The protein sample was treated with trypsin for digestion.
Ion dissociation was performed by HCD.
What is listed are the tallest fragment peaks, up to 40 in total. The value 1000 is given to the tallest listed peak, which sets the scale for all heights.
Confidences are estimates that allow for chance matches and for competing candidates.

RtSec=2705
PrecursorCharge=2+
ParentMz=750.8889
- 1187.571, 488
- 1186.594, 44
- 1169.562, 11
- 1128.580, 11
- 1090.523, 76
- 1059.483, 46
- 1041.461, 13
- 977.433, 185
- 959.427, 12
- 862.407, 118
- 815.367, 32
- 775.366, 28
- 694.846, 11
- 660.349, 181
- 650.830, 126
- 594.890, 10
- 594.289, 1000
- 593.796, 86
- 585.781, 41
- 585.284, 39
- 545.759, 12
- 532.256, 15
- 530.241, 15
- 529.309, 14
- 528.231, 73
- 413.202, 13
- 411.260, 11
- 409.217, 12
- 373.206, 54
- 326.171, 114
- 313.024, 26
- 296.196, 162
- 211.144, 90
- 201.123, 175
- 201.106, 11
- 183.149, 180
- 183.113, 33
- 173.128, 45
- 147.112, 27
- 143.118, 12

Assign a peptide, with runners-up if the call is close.
* ISIPLDSN[Deamidated]MRPEK | 0.99

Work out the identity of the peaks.
* 147.112 = y_1+
* 373.206 = y_3+
* 529.309 = y_4+
* 660.349 = y_5+
* 862.407 = y_7+
* 977.433 = y_8+
* 1090.523 = y_9+
* 545.759 = y_9++
* 1187.571 = y_10+
* 594.289 = y_10++
* 650.830 = y_11++
* 201.123 = b_2+
* 411.260 = b_4+
* 959.427 = y_8-H2O+
* 1169.562 = y_10-H2O+
* 585.284 = y_10-H2O++
* 585.781 = y_10-NH3++
* 183.113 = b_2-H2O+
* 296.196 = b_3-H2O+
* 173.128 = a_2+
* 183.149 = internal IP-CO
* 211.144 = internal IP
* 326.171 = internal PLD
* 413.202 = internal PLDS
* 528.231 = internal PLDSN[Deamidated]